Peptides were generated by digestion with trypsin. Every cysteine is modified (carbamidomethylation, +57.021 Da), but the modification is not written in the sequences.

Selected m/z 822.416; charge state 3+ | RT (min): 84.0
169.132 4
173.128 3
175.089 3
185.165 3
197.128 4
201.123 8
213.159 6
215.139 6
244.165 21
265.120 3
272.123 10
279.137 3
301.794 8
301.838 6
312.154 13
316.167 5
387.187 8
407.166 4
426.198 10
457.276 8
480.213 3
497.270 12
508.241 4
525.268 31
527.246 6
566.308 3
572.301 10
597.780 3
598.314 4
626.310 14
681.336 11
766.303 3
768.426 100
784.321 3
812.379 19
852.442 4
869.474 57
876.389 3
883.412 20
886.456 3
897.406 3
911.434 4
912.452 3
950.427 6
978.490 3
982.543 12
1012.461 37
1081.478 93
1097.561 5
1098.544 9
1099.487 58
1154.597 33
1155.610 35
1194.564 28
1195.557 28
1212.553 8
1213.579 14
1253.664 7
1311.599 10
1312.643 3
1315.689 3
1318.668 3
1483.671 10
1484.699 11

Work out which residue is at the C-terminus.
Lysine, i.e. K.

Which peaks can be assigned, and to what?
y2 = 244.165; y4 = 457.276; y5 = 572.301; y7 = 768.426; y8 = 869.474; y9 = 982.543; y11 = 1154.597; y12 = 1253.664; b3 = 316.167; b5 = 566.308; b6 = 681.336; b7 = 812.379; b8 = 883.412; b9 = 1012.461; b10 = 1099.487; b11 = 1212.553; b14 = 1483.671; y8-NH3 = 852.442; b10-H2O = 1081.478; b11-H2O = 1194.564; b11-H2O++ = 597.780; a2 = 175.089; PV-CO internal = 169.132; SL-CO internal = 173.128; LV-CO internal = 185.165; PV internal = 197.128; SL internal = 201.123; LV internal = 213.159; IT internal = 215.139; VGD internal = 272.123; PVD internal = 312.154; GDIT internal = 387.187; PVDN internal = 426.198; PVDNV internal = 525.268; y11 isotope = 1155.610; b11-H2O isotope = 1195.557

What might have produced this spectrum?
{"MALIHDMAESLVGDITPVDNVPK": "99%"}

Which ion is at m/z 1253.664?
The m/z 1253.664 peak is y12, meaning the last 12 residues (VGDITPVDNVPK), charge 1+.